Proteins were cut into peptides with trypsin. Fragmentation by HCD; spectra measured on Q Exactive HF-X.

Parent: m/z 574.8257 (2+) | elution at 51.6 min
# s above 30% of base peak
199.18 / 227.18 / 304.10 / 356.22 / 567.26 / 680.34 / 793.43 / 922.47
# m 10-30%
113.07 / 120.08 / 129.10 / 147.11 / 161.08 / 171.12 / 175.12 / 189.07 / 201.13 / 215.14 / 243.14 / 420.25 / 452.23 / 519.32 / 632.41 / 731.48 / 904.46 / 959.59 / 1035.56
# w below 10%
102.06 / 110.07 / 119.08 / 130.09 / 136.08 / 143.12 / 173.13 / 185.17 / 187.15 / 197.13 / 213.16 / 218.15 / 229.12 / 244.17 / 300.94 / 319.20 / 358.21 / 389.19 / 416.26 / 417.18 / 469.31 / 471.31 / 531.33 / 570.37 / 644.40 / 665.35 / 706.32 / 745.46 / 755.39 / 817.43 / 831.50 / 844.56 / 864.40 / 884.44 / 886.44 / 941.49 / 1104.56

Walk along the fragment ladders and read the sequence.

Precursor at m/z 574.8257 and 2+, hence neutral mass 1147.637 Da.

The y-ion series, read from the C-terminus, with a start of 19.018 (water plus a proton):
y1 175.12: +156.10 = R
y3 452.23: +277.11 = a gap consistent with N + Y
y4 567.26: +115.03 = D
y5 680.34: +113.08 = L/I
y6 793.43: +113.09 = L/I
y7 922.47: +129.04 = E
y8 1035.56: +113.09 = L/I
Gap between the last y ion and the whole peptide (MH+): 113.08 = L/I

The b series is read from the N-terminus and starts from a proton (1.007):
b2 227.18: +226.17 = a mass that would fit L/I + L/I
b3 356.22: +129.04 = E
b4 469.31: +113.09 = L/I

Reading, N- to C-terminus: LLELLD(277.11 Da)R (unresolved stretches are given as masses). L = Leu or Ile.

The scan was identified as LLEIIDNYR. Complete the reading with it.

NY accounts for the 277.11 gap (calc. 277.106).
Its calculated mass is 1147.624 Da, and the precursor gives 1147.637.

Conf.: 0.99
Matched peaks: 175.12 [y1 +R] | 452.23 [y3 +NY] | 567.26 [y4 +D] | 680.34 [y5 +I] | 793.43 [y6 +I] | 922.47 [y7 +E] | 1035.56 [y8 +L] | 227.18 [b2 +LL] | 356.22 [b3 +E] | 469.31 [b4 +I] | 904.46 [y7-H2O] | 199.18 [a2] | 201.13 [int(ID-CO)] | 215.14 [int(LE-CO)] | 229.12 [int(ID)] | 243.14 [int(LE)] | 102.06 [imm. E] | 136.08 [imm. Y]
Likely co-fragmented peptide: GMDIVIVTTAK, charge 2, m/z 574.33; its peaks: 147.11 [y1] | 189.07 [b2] | 218.15 [y2] | 304.10 [b3] | 319.20 [y3] | 417.18 [b4] | 420.25 [y4] | 519.32 [y5] | 632.41 [y6] | 731.48 [y7] | 844.56 [y8] | 959.59 [y9]